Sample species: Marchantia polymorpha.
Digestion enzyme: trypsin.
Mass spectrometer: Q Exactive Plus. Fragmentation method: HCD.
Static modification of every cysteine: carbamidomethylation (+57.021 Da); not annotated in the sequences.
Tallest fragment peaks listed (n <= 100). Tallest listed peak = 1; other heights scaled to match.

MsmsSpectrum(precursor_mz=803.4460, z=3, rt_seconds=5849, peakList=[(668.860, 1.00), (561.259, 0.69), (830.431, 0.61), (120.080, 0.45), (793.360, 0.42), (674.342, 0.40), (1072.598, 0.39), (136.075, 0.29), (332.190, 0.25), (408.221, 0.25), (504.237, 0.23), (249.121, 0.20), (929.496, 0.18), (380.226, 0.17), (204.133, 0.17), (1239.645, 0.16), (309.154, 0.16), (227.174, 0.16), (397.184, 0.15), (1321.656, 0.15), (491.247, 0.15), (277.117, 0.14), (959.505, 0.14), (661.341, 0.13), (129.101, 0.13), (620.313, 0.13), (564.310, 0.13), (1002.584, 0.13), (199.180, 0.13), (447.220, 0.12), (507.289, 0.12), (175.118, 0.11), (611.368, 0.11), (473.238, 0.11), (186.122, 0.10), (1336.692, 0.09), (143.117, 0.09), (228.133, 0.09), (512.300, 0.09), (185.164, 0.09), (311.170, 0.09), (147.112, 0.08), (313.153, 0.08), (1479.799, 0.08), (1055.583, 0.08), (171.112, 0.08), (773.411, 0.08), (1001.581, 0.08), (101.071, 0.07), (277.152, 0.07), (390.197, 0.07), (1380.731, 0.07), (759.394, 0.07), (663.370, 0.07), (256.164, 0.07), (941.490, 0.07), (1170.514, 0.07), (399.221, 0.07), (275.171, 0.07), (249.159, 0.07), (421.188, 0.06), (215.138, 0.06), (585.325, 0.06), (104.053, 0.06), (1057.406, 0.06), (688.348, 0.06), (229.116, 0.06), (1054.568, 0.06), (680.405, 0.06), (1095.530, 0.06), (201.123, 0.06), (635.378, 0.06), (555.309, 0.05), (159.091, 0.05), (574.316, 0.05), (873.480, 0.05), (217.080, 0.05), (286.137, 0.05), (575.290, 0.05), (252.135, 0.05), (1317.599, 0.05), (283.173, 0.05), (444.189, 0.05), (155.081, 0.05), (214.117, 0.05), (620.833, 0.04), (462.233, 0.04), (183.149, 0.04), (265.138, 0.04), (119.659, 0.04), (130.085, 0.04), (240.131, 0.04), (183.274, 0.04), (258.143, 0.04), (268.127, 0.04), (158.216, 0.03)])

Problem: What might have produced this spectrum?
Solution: LLVDGLSFNLPPGGVVGVIGGN(deam)GAGK (99%)

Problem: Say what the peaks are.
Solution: {"120.080": "F immonium", "129.101": "y(1)-H2O", "130.085": "y(1)-NH3", "143.117": "internal-GL-CO", "147.112": "y(1)", "155.081": "internal-PG", "171.112": "internal-GL", "186.122": "y(2)-H2O", "199.180": "a(2)", "201.123": "internal-LS", "204.133": "y(2)", "214.117": "internal-GGV", "227.174": "b(2)", "228.133": "internal-NL", "252.135": "internal-PPG", "256.164": "internal-GVV", "258.143": "y(3)-NH3", "275.171": "y(3)", "286.137": "internal-DGL", "309.154": "internal-PPGG", "311.170": "internal-PGGV", "332.190": "y(4)", "408.221": "internal-PPGGV", "447.220": "y(5)", "462.233": "internal-LSFN", "504.237": "y(6)", "507.289": "internal-PPGGVV", "561.259": "y(7)", "611.368": "b(6)", "668.860": "y(16)²⁺", "674.342": "y(8)", "773.411": "y(9)", "830.431": "y(10)", "929.496": "y(11)", "941.490": "b(9)-H2O", "959.505": "b(9)", "1055.583": "b(10)-NH3", "1072.598": "b(10)", "1239.645": "y(15)", "1336.692": "y(16)", "1380.731": "b(14)", "1479.799": "b(15)"}

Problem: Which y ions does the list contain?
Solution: y1, y2, y3, y4, y5, y6, y7, y8, y9, y10, y11, y15 and y16.

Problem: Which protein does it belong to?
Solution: ABC transporter domain-containing protein (AXG93_531s1170, A0A176VP08), residues 439 to 464.

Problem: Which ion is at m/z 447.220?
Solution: At m/z 447.220: y(5), corresponding to the last 5 residues (NGAGK), charge 1+.

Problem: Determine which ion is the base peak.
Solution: The signal at m/z 668.860 is annotated y(16)²⁺: the last 16 residues (PPGGVVGVIGGNGAGK), charge 2+.